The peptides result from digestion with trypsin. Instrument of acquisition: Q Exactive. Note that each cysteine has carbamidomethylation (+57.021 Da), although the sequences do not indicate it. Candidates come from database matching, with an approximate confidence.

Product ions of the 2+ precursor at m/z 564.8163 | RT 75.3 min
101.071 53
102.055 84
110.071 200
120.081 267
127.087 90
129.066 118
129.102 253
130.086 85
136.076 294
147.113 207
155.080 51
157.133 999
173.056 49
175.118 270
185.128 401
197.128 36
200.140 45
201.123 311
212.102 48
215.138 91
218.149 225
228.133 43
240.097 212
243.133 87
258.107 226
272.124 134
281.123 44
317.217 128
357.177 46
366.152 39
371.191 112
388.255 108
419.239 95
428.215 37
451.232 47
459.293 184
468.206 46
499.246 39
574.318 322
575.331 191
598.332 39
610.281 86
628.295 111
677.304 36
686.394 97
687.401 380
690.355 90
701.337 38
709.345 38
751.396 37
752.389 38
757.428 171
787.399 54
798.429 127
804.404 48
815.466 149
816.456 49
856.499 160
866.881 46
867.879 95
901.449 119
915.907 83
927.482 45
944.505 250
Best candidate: ALEQLDAAVAK
How sure: 99%
Elemental formula: C49H85N13O17
Monoisotopic mass: 1127.6186 Da
Intensity explained: 59%
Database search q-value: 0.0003
Order not shown by the fragments: A1-L2
Peak identities: 101.071: imm Q; 102.055: imm E; 129.102: y1-H2O; 130.086: y1-NH3; 147.113: y1; 157.133: a2; 185.128: b2; 200.140: y2-H2O; 201.123: y2-NH3; 215.138: internal LE-CO; 218.149: y2; 240.097: internal EQ-H2O; 243.133: internal LE; 258.107: internal EQ; 317.217: y3; 357.177: internal QLD; 371.191: internal LEQ; 388.255: y4; 428.215: internal QLDA; 459.293: y5; 574.318: y6; 687.401: y7; 798.429: y8-NH3; 815.466: y8; 927.482: y9-NH3; 944.505: y9